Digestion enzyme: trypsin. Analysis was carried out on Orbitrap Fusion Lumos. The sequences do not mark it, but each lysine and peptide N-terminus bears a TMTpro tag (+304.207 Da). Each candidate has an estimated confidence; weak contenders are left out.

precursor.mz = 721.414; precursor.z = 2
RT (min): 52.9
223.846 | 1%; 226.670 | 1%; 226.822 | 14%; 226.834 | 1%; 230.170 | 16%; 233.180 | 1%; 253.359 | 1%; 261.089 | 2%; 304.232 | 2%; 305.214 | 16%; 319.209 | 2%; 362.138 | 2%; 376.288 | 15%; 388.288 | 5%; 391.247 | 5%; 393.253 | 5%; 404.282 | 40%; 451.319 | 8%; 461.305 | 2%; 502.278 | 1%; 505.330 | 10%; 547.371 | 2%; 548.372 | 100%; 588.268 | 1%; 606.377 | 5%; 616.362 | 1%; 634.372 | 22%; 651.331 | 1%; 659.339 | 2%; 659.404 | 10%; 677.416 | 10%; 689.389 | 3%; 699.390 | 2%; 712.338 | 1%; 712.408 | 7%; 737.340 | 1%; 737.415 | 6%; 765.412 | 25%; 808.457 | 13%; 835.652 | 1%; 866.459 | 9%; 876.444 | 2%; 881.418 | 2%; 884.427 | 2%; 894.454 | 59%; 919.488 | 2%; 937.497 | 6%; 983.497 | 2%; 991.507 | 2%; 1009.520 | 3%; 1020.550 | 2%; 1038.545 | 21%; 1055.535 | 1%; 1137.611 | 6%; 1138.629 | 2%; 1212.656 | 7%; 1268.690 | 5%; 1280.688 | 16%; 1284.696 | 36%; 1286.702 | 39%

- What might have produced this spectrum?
  VTEMEPK
Match confidence: very high

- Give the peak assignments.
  {"y1": 451.32, "y2": 548.37, "y3": 677.42, "y4": 808.46, "y5": 937.50, "y6": 1038.55, "b1": 404.28, "b2": 505.33, "b3": 634.37, "b4": 765.41, "b5": 894.45, "b6": 991.51, "y3-H2O": 659.40, "y5-H2O": 919.49, "b3-H2O": 616.36, "b5-H2O": 876.44, "a1": 376.29, "a3": 606.38, "a4": 737.42, "a5": 866.46, "precursor-H2O++": 712.41, "int. EM": 261.09, "int. TEM": 362.14, "whole tag": 305.21}

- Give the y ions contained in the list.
  y1, y2, y3, y4, y5 and y6.

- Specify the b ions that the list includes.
  b1, b2, b3, b4, b5 and b6.